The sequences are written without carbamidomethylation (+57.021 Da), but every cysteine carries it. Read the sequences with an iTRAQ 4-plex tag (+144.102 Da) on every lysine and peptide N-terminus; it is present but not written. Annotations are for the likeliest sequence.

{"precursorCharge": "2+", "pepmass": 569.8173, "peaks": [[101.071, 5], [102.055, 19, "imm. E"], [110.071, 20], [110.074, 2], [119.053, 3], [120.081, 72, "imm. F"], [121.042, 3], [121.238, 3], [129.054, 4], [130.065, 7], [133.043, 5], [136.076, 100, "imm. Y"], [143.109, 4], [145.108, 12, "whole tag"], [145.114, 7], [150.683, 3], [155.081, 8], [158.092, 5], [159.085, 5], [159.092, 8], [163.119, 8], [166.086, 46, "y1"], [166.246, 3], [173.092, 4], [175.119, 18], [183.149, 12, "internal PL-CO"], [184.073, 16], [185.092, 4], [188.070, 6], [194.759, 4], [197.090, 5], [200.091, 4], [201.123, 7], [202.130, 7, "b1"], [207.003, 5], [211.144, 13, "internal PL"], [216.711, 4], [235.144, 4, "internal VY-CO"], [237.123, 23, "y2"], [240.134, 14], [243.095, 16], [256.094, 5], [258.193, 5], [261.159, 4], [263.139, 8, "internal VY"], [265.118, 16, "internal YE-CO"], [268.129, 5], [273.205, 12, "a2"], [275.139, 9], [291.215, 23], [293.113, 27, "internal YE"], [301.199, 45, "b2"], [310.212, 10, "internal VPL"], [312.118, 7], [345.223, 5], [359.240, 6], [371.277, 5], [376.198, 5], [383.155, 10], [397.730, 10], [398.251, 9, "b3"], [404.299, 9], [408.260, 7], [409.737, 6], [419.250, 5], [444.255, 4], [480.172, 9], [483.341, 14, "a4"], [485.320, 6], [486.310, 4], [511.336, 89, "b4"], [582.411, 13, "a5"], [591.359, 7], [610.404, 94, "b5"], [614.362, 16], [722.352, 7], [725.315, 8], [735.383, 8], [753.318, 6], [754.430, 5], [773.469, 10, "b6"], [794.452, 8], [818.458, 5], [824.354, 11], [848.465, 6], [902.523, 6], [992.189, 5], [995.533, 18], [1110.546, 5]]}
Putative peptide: GVPLVYEAF
Estimated confidence: firm, 99%
Molecular formula: C53[13C]3H83N10[15N]O14; Mass error: +0.7 ppm; Bonds covered: 8 of 8; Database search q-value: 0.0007; From protein: Phosphoenolpyruvate carboxykinase [GTP], mitochondrial (Pck2, Q8BH04); Residues: 458-466; Neutral mass: 1137.620 Da; Order taken from the database: none

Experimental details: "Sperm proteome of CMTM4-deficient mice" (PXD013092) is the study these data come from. Sample origin: Mus musculus. Experimental condition: material: sperm; itraq mix: Cmtm4 knockout and wild type. Protease for the digest: trypsin. Instrument: Q Exactive.